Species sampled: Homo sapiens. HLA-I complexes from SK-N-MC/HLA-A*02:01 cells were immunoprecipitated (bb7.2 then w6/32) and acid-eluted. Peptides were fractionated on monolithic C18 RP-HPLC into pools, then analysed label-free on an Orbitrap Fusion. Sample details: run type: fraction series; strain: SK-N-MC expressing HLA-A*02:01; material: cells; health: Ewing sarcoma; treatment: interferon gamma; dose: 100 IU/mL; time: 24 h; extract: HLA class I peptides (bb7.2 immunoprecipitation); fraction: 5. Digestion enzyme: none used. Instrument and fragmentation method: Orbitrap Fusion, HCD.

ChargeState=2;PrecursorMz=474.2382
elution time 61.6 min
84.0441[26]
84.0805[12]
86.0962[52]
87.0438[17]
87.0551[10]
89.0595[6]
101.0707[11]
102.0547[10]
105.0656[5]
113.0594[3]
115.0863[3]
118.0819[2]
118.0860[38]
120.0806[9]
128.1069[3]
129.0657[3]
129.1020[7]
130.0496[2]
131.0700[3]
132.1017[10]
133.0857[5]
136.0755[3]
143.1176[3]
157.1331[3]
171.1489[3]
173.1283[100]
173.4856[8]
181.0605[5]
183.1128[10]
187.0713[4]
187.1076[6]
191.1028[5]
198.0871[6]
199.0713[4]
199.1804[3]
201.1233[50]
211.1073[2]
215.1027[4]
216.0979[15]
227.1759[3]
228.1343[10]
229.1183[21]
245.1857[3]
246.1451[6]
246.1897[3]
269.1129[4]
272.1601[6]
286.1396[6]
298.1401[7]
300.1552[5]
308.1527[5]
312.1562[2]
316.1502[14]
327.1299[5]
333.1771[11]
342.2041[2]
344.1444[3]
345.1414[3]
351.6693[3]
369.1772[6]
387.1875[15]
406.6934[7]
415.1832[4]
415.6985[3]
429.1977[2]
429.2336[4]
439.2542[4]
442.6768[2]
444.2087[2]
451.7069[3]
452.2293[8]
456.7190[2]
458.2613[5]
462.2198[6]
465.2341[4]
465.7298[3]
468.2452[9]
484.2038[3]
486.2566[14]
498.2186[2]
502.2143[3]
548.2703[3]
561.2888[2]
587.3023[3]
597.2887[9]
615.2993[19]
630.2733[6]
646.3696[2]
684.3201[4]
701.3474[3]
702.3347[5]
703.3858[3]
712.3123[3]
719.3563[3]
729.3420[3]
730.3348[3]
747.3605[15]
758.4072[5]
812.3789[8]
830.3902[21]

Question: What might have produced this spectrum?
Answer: SLADVESQV
Estimated probability: 99%

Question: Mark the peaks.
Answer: y1 = 118.0860, y2 = 246.1451, y3 = 333.1771, y4 = 462.2198, y5 = 561.2888, b2 = 201.1233, b3 = 272.1601, b4 = 387.1875, b5 = 486.2566, b6 = 615.2993, b7 = 702.3347, b8 = 830.3902, y2-H2O = 228.1343, y2-NH3 = 229.1183, y3-NH3 = 316.1502, y4-H2O = 444.2087, y7-H2O = 729.3420, b2-H2O = 183.1128, b4-H2O = 369.1772, b5-H2O = 468.2452, b6-H2O = 597.2887, b7-H2O = 684.3201, b8-H2O = 812.3789, a2 = 173.1283, a5 = 458.2613, a6 = 587.3023, precursor-H2O++ = 465.2341, precursor-NH3++ = 465.7298, AD internal = 187.0713, DV-CO internal = 187.1076, SQ-H2O internal = 198.0871, DV internal = 215.1027, SQ internal = 216.0979, ADV internal = 286.1396, LAD internal = 300.1552, ESQ-H2O internal = 327.1299, DVE internal = 344.1444, ESQ internal = 345.1414, ADVE internal = 415.1832, Imm-E-H2O = 84.0441, Imm-L/I = 86.0962, Imm-Q = 101.0707, Imm-E = 102.0547

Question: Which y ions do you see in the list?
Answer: y1, y2, y3, y4 and y5.

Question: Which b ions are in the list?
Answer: b2, b3, b4, b5, b6, b7 and b8.

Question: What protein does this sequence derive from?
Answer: Golgin subfamily B member 1 (GOLGB1, Q14789), residues 1519 to 1527.